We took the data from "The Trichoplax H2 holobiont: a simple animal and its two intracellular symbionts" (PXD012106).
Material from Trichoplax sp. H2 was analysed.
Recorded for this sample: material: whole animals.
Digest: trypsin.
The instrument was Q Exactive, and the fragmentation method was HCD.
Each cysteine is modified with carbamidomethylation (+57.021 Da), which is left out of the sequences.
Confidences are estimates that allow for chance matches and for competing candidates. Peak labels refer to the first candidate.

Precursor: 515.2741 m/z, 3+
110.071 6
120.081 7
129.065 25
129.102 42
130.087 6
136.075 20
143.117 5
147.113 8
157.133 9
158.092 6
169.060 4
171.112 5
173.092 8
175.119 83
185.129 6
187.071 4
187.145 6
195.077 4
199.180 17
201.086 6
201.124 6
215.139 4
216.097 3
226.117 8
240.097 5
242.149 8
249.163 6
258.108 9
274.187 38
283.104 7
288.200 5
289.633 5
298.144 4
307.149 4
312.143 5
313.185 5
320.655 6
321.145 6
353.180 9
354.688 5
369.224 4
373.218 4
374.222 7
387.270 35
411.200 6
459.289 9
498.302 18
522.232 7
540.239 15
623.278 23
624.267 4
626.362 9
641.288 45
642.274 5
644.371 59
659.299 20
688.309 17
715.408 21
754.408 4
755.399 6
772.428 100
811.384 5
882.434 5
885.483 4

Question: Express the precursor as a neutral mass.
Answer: Neutral mass = 3 × (m/z − 1.00728) = 1542.800 Da.

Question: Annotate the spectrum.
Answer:
| m/z | ion |
|---|---|
| 175.119 | y1 |
| 274.187 | y2 |
| 387.270 | y3 |
| 644.371 | y5 |
| 715.408 | y6 |
| 772.428 | y7 |
| 187.071 | b2 |
| 659.299 | b6 |
| 158.092 | y1-NH3 |
| 498.302 | y4-NH3 |
| 626.362 | y5-H2O |
| 755.399 | y7-NH3 |
| 169.060 | b2-H2O |
| 283.104 | b3-H2O |
| 411.200 | b4-H2O |
| 540.239 | b5-H2O |
| 641.288 | b6-H2O |
| 642.274 | b6-NH3 |
| 321.145 | b6-H2O^2 |
| 882.434 | b9-H2O |
| 129.065 | int GA |
| 143.117 | int IG-CO |
| 171.112 | int IG |
| 173.092 | int AE-CO |
| 187.145 | int TI-CO |
| 201.086 | int AE |
| 215.139 | int TI |
| 240.097 | int EQ-H2O |
| 242.149 | int QL |
| 258.108 | int EQ |

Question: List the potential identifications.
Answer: {"EGNKETIGAEQLVR": 0.99}